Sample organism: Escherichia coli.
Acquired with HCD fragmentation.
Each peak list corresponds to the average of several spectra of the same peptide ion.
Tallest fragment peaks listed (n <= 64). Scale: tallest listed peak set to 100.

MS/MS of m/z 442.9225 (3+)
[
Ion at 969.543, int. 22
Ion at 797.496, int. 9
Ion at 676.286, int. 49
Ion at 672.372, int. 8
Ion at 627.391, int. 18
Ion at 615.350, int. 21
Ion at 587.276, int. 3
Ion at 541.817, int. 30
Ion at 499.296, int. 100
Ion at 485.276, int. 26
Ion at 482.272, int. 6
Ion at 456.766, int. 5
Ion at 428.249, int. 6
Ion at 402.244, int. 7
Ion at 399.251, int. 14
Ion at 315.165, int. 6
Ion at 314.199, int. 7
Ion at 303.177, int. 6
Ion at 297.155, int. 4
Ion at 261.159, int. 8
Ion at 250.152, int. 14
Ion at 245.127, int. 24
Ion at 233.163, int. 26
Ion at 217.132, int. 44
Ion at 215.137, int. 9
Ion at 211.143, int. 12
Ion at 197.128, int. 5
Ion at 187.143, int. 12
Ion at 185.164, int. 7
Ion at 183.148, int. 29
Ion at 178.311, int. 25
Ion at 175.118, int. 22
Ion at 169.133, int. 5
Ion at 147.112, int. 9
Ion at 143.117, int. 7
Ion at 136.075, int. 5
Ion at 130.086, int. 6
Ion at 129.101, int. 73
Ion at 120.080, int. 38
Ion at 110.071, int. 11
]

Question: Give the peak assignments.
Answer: 175.118 (y1 +R), 303.177 (y2 +Q), 402.244 (y3 +V), 499.296 (y4 +P), 250.152 (y4(2+)), 627.391 (y5 +K), 314.199 (y5(2+)), 797.496 (y7 +GL), 399.251 (y7(2+)), 456.766 (y8(2+) +D), 969.543 (y9 +G), 485.276 (y9(2+)), 541.817 (y10(2+) +I), 615.350 (y11(2+) +F), 245.127 (b2 +PF), 587.276 (b6), 482.272 (y4-17), 217.132 (a2), 169.133 (int PV-28), 197.128 (int PV), 233.163 (int FI-28), 261.159 (int FI), 120.080 (imm. F)

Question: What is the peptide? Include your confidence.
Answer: PFIGDGLKPVQR
Confidence: almost certain

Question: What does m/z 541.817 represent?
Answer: The peak at m/z 541.817 is the ion y10(2+), which here means the last 10 residues (IGDGLKPVQR), charge 2+.

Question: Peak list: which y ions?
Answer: y1, y2, y3, y4, y5, y7, y8, y9, y10 and y11.

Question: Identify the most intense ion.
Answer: What appears at m/z 499.296 is y4, namely the last 4 residues (PVQR), charge 1+.

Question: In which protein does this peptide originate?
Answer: DNA topoisomerase 4 subunit A (parC, P0AFI2), residues 32 to 43.